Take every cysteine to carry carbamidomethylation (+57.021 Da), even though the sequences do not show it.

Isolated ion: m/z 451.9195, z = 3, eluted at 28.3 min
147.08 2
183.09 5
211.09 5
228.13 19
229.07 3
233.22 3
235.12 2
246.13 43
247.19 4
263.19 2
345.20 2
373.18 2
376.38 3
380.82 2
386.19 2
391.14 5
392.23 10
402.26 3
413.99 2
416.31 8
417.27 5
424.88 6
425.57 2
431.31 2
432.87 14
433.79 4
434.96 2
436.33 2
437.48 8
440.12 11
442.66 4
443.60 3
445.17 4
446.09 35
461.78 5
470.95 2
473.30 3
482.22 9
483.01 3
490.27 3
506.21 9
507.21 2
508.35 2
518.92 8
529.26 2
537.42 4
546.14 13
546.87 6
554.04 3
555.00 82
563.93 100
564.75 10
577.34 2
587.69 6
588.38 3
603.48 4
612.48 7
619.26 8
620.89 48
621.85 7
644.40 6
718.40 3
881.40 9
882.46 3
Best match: LNYVIFDKDVK
Probability: 99%
Lower-ranked matches: nothing close
Modified residues: none
Elemental formula: C64H100N14O18
Monoisotopic mass: 1352.7340 Da
Backbone bonds with an ion: 7 of 10
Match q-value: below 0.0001
Organism: Eubacterium limosum
Neutral mass: 1352.737 Da
Ion assignments:
147.08,y1
211.09,b2-NH3
228.13,b2
246.13,y2
373.18,b3-H2O
391.14,b3
432.87,y7²⁺
446.09,precursor-H2O³⁺
482.22,y8²⁺
490.27,b4
546.14,b9-H2O²⁺ or b9-NH3²⁺
555.00,b9²⁺
563.93,y9²⁺
603.48,b5
620.89,y10²⁺

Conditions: The sample is from Eubacterium limosum. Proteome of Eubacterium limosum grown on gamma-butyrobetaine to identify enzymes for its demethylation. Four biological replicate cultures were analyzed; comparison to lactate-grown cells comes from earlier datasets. Sample details: strain: ATCC 8486; genome: CP019962.1; material: cells; treatment: gamma-butyrobetaine as growth substrate; dose: 50 mM; medium: defined anaerobic low salt medium. Proteolytic enzyme: trypsin. MS instrument: Orbitrap Fusion. Fragment masses are of low resolution, good to about 0.5 m/z.